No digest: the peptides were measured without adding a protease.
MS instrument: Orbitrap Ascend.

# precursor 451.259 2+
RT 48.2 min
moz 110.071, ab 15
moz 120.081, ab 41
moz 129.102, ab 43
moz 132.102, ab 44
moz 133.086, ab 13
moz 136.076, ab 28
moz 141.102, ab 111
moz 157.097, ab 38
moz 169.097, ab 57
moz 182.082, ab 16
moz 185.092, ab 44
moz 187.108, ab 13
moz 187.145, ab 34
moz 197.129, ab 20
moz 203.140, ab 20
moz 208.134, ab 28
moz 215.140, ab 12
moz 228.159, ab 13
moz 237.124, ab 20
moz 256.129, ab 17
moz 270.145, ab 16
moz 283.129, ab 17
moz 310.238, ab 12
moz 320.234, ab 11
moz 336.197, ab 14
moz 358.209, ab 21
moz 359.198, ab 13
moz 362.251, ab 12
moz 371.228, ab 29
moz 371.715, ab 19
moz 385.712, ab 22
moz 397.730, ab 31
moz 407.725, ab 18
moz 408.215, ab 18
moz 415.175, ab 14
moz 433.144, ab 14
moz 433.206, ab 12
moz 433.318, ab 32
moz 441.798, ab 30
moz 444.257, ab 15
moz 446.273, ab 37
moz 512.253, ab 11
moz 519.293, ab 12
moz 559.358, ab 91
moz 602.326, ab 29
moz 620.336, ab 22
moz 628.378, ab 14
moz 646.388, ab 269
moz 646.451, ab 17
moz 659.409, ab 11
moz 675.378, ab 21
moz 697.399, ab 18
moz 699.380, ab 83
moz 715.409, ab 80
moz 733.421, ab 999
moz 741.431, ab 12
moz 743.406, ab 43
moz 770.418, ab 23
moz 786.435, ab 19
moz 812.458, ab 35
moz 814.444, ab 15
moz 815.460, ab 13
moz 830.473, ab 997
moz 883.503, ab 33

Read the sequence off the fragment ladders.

Since the precursor at m/z 451.259 has charge 2+, its neutral mass is 900.503 Da.

Series: y; read from: C-terminus; start: water plus a proton (19.018):
y1 132.102: +113.084 = L/I
y2 203.140: +71.038 = A
y4 446.273: +243.133 = maybe D + K, or R + S; order not shown
y5 559.358: +113.085 = L/I
y6 646.388: +87.030 = S
y7 733.421: +87.033 = S
y8 830.473: +97.052 = P
What is left from the last y ion to MH+: 71.04 = A

b ions in order from the N-terminus, measured from a proton (1.007):
b2 169.097: +168.090 = maybe A + P; order not shown
b3 256.129: +87.032 = S
b? 699.380: +443.251 = a gap of unknown composition
b? 770.418: +71.038 = A
Going from the last b ion to the whole peptide (MH+ minus water): 113.08 = L/I

Combined: APSSL[243.133]AL. These steps give only the mass of each gap. Mass does not tell L from I, so L stands for either.

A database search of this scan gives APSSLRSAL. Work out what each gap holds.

RS weighs 243.133, for the gap of 243.133.
Peptide mass: 900.503 Da (calculated).

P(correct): 0.99
Assigned peaks:
- 132.102: y1
- 141.102: a2
- 157.097: internal-PS-CO
- 169.097: b2
- 185.092: internal-PS
- 203.140: y2
- 256.129: b3
- 358.209: y7-H2O²⁺
- 385.712: b8²⁺
- 444.257: internal-SSLR
- 446.273: y4
- 559.358: y5
- 628.378: y6-H2O
- 646.388: y6
- 699.380: b7
- 715.409: y7-H2O
- 733.421: y7
- 770.418: b8
- 812.458: y8-H2O
- 830.473: y8